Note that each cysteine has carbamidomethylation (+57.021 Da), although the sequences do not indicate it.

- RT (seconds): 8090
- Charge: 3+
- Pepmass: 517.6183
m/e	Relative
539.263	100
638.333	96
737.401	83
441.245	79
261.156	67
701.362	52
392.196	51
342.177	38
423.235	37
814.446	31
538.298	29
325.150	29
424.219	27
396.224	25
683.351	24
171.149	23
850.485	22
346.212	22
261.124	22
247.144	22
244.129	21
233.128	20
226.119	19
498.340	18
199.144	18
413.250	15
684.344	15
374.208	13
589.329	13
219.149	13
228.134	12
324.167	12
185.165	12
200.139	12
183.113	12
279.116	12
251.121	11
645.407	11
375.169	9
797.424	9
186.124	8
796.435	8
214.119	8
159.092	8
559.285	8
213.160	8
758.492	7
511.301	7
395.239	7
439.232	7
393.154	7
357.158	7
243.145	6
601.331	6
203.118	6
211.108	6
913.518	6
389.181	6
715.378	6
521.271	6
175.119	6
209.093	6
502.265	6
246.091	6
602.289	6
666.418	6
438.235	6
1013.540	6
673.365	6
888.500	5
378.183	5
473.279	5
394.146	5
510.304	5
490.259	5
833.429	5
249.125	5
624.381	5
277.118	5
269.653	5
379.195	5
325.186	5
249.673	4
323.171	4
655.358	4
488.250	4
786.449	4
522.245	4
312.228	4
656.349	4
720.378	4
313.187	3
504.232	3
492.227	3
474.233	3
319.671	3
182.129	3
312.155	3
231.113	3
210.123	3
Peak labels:
- y2 +NK, 261.156
- y3 +M, 392.196
- y4 +F, 539.263
- y5 +V, 638.333
- y5(2+), 319.671
- y6 +V, 737.401
- y7 +I, 850.485
- y8 +Y, 1013.540
- b2 +QV, 228.134
- b3 +N, 342.177
- b4 +V, 441.245
- b5 +P, 538.298
- b6 +Y, 701.362
- b7 +I, 814.446
- b8 +V, 913.518
- y2-H2O, 243.145
- y2-NH3, 244.129
- y3-NH3, 375.169
- y6-NH3, 720.378
- b2-H2O, 210.123
- b2-NH3, 211.108
- b3-H2O, 324.167
- b3-NH3, 325.150
- b4-H2O, 423.235
- b4-NH3, 424.219
- b5-NH3, 521.271
- b6-H2O, 683.351
- b7-H2O, 796.435
- b7-NH3, 797.424
- a2, 200.139
- a4, 413.250
- a5, 510.304
- a6, 673.365
- a7, 786.449
- int. VV-CO, 171.149
- int. IV-CO, 185.165
- int. VN-CO, 186.124
- int. VV, 199.144
- int. IV, 213.160
- int. VN, 214.119
- int. VF-CO, 219.149
- int. PY-CO, 233.128
- int. MN, 246.091
- int. VF, 247.144
- int. FM-CO, 251.121
- int. PY, 261.124
- int. FM, 279.116
- int. IVV, 312.228
- int. VNV, 313.187
- int. VVF, 346.212
- int. PYI, 374.208
- int. VFM, 378.183
- int. VPYI, 473.279
- int. NVPY, 474.233
- int. VFMN, 492.227
Possible sequences:
1) QVNVPYIVVFMNK (0.99)
Error: +0.3 ppm
Bonds covered: 10 of 12
From protein: Elongation factor Tu (tufA, O66429)
Location: 129-141
Protein's organism: Aquifex aeolicus

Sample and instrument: The biological material was derived from Aquifex aeolicus. Proteins were cut into peptides with trypsin. The peptide ions were fragmented by HCD; the mass spectrometer was Q Exactive.